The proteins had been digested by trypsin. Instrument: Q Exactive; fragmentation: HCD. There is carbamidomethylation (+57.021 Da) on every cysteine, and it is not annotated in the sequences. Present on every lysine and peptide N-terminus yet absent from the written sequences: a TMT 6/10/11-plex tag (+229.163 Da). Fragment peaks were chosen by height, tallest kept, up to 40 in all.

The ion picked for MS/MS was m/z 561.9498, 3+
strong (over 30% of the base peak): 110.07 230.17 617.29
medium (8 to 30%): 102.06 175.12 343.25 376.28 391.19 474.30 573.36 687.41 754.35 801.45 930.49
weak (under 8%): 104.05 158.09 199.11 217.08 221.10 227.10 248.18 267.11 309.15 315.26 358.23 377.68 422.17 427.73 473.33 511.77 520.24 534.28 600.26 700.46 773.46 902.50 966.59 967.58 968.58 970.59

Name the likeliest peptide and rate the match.
LMVNNEHPESER, firm, 99%

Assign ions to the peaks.
102.06: Imm-E; 104.05: Imm-M; 110.07: Imm-H; 158.09: y1-17; 175.12: y1; 199.11: internal PE-28; 217.08: internal ES; 227.10: internal PE; 230.17: whole tag; 267.11: internal EH; 309.15: y5^2; 315.26: a1; 343.25: b1; 377.68: y6^2; 391.19: y3; 474.30: b2; 520.24: y4; 534.28: b7^2; 573.36: b3; 600.26: y5-17; 617.29: y5; 687.41: b4; 754.35: y6; 773.46: a5; 801.45: b5; 902.50: a6; 930.49: b6

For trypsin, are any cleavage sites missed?
No missed sites.

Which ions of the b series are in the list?
b1, b2, b3, b4, b5, b6 and b7.